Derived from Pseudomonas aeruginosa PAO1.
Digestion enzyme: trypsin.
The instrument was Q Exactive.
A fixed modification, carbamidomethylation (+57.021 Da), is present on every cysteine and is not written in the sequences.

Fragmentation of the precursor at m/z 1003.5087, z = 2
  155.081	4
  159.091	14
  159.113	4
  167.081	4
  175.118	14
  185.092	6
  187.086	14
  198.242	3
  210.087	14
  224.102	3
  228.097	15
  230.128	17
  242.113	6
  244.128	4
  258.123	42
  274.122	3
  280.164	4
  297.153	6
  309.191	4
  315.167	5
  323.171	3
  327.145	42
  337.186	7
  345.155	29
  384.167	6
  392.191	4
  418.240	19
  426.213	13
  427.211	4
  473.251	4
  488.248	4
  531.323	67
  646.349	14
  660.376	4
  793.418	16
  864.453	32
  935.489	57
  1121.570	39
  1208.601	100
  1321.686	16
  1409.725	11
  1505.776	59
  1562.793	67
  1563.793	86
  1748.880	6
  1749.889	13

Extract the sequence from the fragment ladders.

Precursor record: m/z 1003.5087 | charge 2+ | neutral mass 2005.003 Da.

y ladder, read from the C-terminal end, beginning with water plus a proton (19.018):
y1 175.118: +156.100 = R
y? 418.240: +243.122 = a gap (could be D + K, or R + S, in either order)
y? 531.323: +113.083 = L/I
y? 646.349: +115.026 = D
y? 793.418: +147.069 = F
y? 864.453: +71.035 = A
y? 935.489: +71.036 = A
y? 1121.570: +186.081 = W
y? 1208.601: +87.031 = S
y? 1321.686: +113.085 = L/I
y? 1505.776: +184.090 = a gap (could be P + S, in either order)
y? 1562.793: +57.017 = G
y? 1748.880: +186.087 = a gap (could be W, or S + V, in either order)
Beyond the last y ion, up to the whole peptide (MH+): 257.13 = a gap (could be A + W, or E + K, or R + T, in either order)

b series, read from the N-terminus, beginning at a proton (1.007):
b2 258.123: +257.116 = a gap (could be A + W, or E + Q, in either order)
b3 345.155: +87.032 = S

Between the cleavages of b 345.155 and y 1562.793, by the precursor mass: 99.07 = V

Partial sequence: [257.116 Da]SVG[184.090 Da]LSWAAFDL[243.122 Da]R. Read L as L or I.

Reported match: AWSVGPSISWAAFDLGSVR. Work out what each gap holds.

AW weighs 257.116, for the gap of 257.116.
PS weighs 184.085, for the gap of 184.090.
GSV weighs 243.122, for the gap of 243.122.
Peptide mass: 2005.006 Da (calculated).

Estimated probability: 0.99
Fragment annotation: 155.081 = internal GP | 159.091 = imm W | 167.081 = internal PS-H2O | 175.118 = y1+ | 185.092 = internal PS | 224.102 = internal GPS-H2O | 230.128 = a2+ | 242.113 = internal GPS | 244.128 = internal SVG | 258.123 = b2+ | 327.145 = b3-H2O+ | 345.155 = b3+ | 418.240 = y4+ | 426.213 = b4-H2O+ | 531.323 = y5+ | 646.349 = y6+ | 793.418 = y7+ | 864.453 = y8+ | 935.489 = y9+ | 1121.570 = y10+ | 1208.601 = y11+ | 1321.686 = y12+ | 1505.776 = y14+ | 1562.793 = y15+ | 1563.793 = y15+ isotope | 1748.880 = y17+